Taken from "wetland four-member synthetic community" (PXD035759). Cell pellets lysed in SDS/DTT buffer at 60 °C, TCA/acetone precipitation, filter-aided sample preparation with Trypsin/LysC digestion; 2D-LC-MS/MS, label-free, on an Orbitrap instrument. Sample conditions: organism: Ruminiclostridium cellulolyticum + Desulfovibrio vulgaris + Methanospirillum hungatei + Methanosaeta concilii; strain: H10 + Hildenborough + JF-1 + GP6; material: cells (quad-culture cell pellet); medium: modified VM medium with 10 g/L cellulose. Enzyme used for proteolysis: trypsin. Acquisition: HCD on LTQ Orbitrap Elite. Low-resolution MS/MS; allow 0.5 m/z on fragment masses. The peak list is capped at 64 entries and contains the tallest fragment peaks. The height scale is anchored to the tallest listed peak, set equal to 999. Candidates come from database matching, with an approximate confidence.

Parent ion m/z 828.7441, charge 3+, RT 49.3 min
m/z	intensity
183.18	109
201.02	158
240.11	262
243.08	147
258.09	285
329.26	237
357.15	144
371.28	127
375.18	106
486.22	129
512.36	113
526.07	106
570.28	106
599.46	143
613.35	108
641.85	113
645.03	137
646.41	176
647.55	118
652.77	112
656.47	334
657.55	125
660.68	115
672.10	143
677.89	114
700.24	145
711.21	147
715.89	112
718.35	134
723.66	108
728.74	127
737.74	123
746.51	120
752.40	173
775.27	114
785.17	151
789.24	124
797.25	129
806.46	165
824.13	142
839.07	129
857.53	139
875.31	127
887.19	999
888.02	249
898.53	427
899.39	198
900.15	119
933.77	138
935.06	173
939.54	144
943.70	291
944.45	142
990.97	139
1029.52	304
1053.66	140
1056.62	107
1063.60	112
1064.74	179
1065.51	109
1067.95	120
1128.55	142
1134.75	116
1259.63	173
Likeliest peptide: VTGVIEIPEGTEMVMPGDHITMK
Reliability: fairly confident, 90%
PTMs: none
Molecular formula: C107H178N26O35S3
Intensity explained: 39%
Bonds covered: 10 of 22
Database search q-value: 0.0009
Protein match: Elongation factor Tu (tuf, B8I5N8)
Protein positions: 344-366
Species: Ruminiclostridium cellulolyticum
Peak annotations:
  183.18 b2-H2O
  201.02 b2
  240.11 b3-H2O
  258.09 b3
  357.15 b4
  599.46 b6
  613.35 b12++
  728.74 b14++
  887.19 y16++
  898.53 y8
  899.39 y8 13C
  943.70 y17++
  1029.52 y9
  1053.66 b20++
  1064.74 y19++
  1128.55 y10
  1259.63 y11